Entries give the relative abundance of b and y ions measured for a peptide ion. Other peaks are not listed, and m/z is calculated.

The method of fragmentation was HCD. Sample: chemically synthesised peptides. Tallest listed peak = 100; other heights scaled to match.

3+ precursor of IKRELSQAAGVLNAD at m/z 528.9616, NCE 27
134.0448 16 y1
205.0819 22 y2
242.1863 1 b2
319.1248 4 y3
320.7107 1 b5^2
364.2267 1 b6^2
398.2874 1 b3
428.2560 1 b7^2
432.2089 1 y4
463.7745 3 b8^2
499.2931 6 b9^2
527.3300 1 b4
527.8038 35 b10^2
577.3380 100 b11^2
633.8801 40 b12^2
640.4141 2 b5
690.9016 43 b13^2
726.4201 5 b14^2
855.5047 1 b7
926.5418 2 b8
997.5789 2 b9
1054.6003 3 b10
1153.6688 2 b11
1266.7528 1 b12

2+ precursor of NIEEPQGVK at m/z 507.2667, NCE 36
147.1128 11 y1
228.1343 19 b2
246.1812 3 y2
264.6606 3 y5^2
303.2027 26 y3
357.1768 5 b3
431.2613 6 y4
486.2195 1 b4
528.3140 100 y5
657.3566 18 y6
786.3992 57 y7
899.4833 1 y8

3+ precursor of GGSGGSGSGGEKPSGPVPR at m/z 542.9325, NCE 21
115.0502 7 b2
202.0822 24 b3
234.6501 3 y4^2
259.1037 10 b4
272.1717 2 y2
316.1252 11 b5
355.2032 35 y7^2
403.1572 10 b6
419.2507 7 y8^2
459.6992 4 b12^2
460.1786 3 b7
468.2929 4 y4
512.2827 13 y10^2
540.7935 40 y11^2
547.2107 5 b8
580.2523 3 b15^2
584.3094 33 y12^2
612.3464 5 y6
612.8202 94 y13^2
656.3362 63 y14^2
678.3129 2 b17^2
684.8469 86 y15^2
709.3992 15 y7
713.3577 100 y16^2
756.8737 19 y17^2
790.2962 3 b11
918.3912 7 b12

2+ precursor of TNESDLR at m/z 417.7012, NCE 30
175.1190 49 y1
216.0979 18 b2
288.2030 100 y2
403.2299 20 y3
490.2620 35 y4
619.3046 60 y5
733.3475 18 y6

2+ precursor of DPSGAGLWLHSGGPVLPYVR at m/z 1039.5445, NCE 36
175.1190 41 y1
213.0870 9 b2
428.1776 11 b5
485.1991 26 b6
534.3035 58 y4
591.3250 6 y11^2
598.2831 22 b7
784.3624 8 b8
843.5087 11 y7
957.5516 32 y9
982.0311 8 y19^2
1044.5836 77 y10
1181.6426 100 y11
1294.7267 46 y12
1480.8059 33 y13

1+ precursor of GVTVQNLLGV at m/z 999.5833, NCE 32
157.0972 12 b2
175.1077 3 y2
258.1448 80 b3
288.1918 21 y3
357.2133 40 b4
401.2758 2 y4
485.2718 32 b5
515.3188 8 y5
599.3148 30 b6
643.3774 15 y6
712.3988 100 b7
742.4457 3 y7
825.4828 31 b8
882.5043 9 b9